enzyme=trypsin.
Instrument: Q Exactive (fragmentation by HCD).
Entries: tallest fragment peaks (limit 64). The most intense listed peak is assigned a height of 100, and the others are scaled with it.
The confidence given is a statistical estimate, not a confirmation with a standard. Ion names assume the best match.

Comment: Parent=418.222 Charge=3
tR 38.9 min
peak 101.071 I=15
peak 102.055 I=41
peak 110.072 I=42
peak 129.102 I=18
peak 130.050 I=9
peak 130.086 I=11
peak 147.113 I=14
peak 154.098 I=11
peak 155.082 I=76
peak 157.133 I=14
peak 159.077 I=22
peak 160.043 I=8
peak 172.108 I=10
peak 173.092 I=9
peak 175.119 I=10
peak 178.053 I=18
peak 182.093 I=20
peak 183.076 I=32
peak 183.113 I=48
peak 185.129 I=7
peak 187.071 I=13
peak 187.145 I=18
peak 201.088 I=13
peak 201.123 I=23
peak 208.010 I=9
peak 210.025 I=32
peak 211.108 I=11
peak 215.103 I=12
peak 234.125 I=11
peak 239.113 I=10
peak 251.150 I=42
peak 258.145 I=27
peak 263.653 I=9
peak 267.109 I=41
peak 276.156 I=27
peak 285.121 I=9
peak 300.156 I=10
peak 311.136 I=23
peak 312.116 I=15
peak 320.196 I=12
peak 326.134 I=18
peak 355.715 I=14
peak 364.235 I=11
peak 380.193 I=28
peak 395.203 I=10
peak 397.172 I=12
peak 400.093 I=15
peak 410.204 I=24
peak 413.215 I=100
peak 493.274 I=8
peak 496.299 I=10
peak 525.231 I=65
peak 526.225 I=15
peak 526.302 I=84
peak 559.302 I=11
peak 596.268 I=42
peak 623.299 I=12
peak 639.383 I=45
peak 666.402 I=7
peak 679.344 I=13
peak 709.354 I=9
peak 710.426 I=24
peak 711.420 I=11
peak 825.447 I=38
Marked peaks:
147.113 → y1
276.156 → y2
413.215 → y3
526.302 → y4
263.653 → y4++
639.383 → y5
320.196 → y5++
710.426 → y6
355.715 → y6++
825.447 → y7
129.102 → y1-H2O
130.086 → y1-NH3
258.145 → y2-H2O
395.203 → y3-H2O
182.093 → b2-H2O
183.076 → b2-NH3
311.136 → b3-H2O
312.116 → b3-NH3
410.204 → b4-H2O
525.231 → b5-H2O
596.268 → b6-H2O
709.354 → b7-H2O
101.071 → a1
172.108 → a2
157.133 → internal AL-CO
159.077 → internal DA-CO
173.092 → internal AE-CO
185.129 → internal AL
187.071 → internal DA
201.088 → internal AE
215.103 → internal VD
239.113 → internal HE-CO
251.150 → internal LH
267.109 → internal HE
300.156 → internal AEV
364.235 → internal LLH
380.193 → internal LHE
102.055 → imm. E
110.072 → imm. H
Proposed sequence: QAEVDALLHEK
P(correct): 99%
Mods: none | Calculated monoisotopic mass: 1251.6459 Da | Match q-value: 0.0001 | Measured neutral mass: 1251.644 Da